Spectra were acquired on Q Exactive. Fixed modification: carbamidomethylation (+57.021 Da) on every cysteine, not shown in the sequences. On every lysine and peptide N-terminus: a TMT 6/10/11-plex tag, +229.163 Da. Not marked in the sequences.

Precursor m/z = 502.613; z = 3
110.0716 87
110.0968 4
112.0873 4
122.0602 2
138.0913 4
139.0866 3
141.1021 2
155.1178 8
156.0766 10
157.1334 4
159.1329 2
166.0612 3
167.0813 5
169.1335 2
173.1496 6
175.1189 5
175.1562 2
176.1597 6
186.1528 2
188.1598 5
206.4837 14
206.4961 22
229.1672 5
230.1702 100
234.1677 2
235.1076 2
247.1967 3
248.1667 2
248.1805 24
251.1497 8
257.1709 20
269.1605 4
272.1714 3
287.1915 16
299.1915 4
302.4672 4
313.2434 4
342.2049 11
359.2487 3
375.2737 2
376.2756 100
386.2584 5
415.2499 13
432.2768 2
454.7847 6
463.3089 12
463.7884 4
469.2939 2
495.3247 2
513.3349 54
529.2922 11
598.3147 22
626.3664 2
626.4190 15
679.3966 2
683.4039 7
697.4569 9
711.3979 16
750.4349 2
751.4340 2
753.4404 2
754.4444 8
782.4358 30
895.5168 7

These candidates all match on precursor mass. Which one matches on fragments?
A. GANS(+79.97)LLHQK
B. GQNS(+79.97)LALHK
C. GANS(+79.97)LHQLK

Which one? B, GQNS(+79.97)LALHK.

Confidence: 0.99
Assigned peaks:
376.2756 → y1
513.3349 → y2
257.1709 → y2^2+
626.4190 → y3
697.4569 → y4
287.1915 → b1
415.2499 → b2
529.2922 → b3
359.2487 → y1-NH3
495.3247 → y2-H2O
598.3147 → b4-H3PO4
711.3979 → b5-H3PO4
782.4358 → b6-H3PO4
895.5168 → b7-H3PO4
251.1497 → LH internal
110.0716 → imm(H)
230.1702 → intact tag